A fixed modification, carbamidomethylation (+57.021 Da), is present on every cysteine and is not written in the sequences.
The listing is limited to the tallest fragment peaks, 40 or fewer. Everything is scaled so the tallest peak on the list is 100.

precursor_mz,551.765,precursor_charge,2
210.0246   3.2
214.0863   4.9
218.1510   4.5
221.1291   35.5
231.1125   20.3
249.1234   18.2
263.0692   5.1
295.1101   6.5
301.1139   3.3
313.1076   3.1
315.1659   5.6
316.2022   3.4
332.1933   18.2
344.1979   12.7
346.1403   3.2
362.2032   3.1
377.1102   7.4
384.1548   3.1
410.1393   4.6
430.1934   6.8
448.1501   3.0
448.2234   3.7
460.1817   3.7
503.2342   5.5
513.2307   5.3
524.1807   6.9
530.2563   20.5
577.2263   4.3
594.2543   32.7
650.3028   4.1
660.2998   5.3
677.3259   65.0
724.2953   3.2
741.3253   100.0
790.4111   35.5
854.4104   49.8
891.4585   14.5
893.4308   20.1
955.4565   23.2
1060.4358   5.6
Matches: {"DNAKFDGHAK": "about even, 60%"}
Fragment annotation:
y_2 218.1510
b_3 301.1139

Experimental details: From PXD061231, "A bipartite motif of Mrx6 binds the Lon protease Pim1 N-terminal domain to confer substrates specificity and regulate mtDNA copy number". The biological material was derived from Saccharomyces cerevisiae. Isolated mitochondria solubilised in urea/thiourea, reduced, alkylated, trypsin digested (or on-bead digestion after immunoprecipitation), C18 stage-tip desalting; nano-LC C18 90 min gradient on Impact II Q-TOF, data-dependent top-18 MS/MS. The sample: material: mitochondria. Proteins were subjected to digestion with trypsin. The instrument used was impact II. Fragments with a clear isotope pattern were recalculated as singly charged ions.